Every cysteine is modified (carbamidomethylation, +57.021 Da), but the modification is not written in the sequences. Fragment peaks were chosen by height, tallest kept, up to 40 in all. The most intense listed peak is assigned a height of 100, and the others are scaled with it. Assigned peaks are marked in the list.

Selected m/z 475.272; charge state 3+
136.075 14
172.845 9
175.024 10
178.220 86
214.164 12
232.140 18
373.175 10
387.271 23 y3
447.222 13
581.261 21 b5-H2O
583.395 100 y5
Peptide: ENINQK(gg)PVVLR
Estimated probability: 60%

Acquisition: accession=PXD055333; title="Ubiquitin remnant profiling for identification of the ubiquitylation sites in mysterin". This one is from Homo sapiens. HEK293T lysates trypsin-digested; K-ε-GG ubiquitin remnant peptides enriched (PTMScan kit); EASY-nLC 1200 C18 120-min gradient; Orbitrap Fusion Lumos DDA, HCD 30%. Sample details: strain: HEK293T; material: cells; extract: K-ε-GG ubiquitin remnant peptide enrichment. Enzymatic digestion was performed using trypsin. Instrument and fragmentation method: Orbitrap Fusion Lumos, HCD.